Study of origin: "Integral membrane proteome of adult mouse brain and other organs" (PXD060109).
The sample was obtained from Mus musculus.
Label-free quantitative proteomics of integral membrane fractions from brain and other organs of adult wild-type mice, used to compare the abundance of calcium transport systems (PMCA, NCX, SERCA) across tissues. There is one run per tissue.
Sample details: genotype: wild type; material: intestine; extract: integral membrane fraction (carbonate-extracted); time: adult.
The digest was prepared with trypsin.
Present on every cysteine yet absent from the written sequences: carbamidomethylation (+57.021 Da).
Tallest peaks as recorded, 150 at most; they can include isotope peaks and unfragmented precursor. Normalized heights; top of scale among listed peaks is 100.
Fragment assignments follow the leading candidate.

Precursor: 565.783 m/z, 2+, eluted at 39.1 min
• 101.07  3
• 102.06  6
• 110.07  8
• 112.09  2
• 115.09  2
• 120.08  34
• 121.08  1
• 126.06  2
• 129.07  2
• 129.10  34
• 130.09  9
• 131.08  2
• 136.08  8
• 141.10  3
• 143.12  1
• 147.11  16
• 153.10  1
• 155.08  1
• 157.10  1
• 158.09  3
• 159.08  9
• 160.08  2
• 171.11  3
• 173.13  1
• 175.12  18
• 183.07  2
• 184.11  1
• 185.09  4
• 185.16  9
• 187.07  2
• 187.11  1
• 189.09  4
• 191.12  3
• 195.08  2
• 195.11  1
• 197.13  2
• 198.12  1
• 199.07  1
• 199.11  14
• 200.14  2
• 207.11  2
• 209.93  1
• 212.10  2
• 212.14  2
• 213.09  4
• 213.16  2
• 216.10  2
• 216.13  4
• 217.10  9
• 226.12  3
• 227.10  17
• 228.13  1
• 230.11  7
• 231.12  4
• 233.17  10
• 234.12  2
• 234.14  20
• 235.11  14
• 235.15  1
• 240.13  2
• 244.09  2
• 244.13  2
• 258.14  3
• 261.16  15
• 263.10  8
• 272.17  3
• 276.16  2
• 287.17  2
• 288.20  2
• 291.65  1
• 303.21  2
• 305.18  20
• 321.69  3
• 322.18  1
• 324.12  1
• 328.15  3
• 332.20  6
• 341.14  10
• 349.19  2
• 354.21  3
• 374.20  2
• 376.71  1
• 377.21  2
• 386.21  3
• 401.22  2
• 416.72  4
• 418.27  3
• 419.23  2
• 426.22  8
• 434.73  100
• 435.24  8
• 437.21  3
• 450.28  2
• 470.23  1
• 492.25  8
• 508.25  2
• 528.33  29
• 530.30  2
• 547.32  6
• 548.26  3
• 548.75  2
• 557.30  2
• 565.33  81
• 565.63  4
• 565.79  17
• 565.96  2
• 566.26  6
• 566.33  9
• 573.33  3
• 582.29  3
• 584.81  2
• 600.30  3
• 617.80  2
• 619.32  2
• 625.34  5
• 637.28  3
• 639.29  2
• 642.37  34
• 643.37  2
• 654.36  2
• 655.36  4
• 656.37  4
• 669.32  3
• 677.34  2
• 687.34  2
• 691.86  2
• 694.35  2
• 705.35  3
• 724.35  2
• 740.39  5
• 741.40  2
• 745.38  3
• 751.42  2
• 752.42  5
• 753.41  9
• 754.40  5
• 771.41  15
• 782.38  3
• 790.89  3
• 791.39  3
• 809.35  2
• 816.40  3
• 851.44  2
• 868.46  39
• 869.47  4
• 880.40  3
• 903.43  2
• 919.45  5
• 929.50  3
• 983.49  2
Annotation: 101.07 imm. Q, 102.06 imm. E, 112.09 imm. R-NH3, 120.08 imm. F, 121.08 imm. F 13C, 158.09 y1-NH3, 175.12 y1, 184.11 internal-NP-CO, 185.09 internal-DP-CO, 198.12 internal-PQ-CO, 199.11 internal-PE-CO, 212.10 internal-NP, 213.09 internal-DP, 216.10 internal-EN-CO, 226.12 internal-PQ, 227.10 internal-PE, 235.11 a2, 244.09 internal-EN, 263.10 b2, 303.21 y2, 321.69 y5²⁺, 341.14 internal-PEN, 354.21 internal-PQK, 386.21 y6²⁺, 426.22 y7-NH3²⁺, 434.73 y7²⁺, 435.24 y7²⁺ 13C, 492.25 y8²⁺, 528.33 y4, 625.34 y5-NH3, 642.37 y5, 643.37 y5 13C, 694.35 internal-PENPQK, 771.41 y6, 851.44 y7-NH3, 868.46 y7, 869.47 y7 13C, 983.49 y8
Sequences that fit:
* FDPENPQKR	0.99
Chemical formula: C49H75N15O16; Intensity explained: 45%; Observed mass: 1129.551 Da; Residues whose order the peaks leave open: P6-Q7